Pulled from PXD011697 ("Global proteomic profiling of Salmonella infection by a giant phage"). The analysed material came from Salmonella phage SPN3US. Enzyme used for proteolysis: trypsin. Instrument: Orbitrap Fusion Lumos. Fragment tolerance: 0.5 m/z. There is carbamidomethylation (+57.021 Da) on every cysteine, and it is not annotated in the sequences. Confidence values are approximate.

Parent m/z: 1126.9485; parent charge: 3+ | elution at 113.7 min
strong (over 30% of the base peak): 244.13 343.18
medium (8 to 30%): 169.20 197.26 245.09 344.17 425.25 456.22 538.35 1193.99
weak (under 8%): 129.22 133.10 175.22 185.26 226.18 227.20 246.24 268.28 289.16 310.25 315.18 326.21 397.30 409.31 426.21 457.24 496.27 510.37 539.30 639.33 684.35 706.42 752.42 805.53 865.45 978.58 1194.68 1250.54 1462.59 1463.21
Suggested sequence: DQVIPVIDLPAVAGCKPETGLNILLITEYAR, 0.90
Mods: only the fixed ones
Molecular formula: C152H252N38O46S
Precursor mass error: -0.9 ppm
Bonds covered: 11 of 30
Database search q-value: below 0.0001
Residues whose order the peaks leave open: D1-Q2, P5-L9, P10-I23, Y29-A30
Interpreted peaks: 244.13 is b_2, 343.18 is b_3, 538.35 is y_4, 456.22 is b_4, 1193.99 is y_22++, 639.33 is y_5, 1462.59 is y_27++, 539.30 is y_4 isotope, 865.45 is y_7, 326.21 is b_3-NH3, 315.18 is a_3, 752.42 is y_6, 978.58 is y_8, 226.18 is b_2-H2O, 409.31 is y_3, 175.22 is y_1, 457.24 is b_4 isotope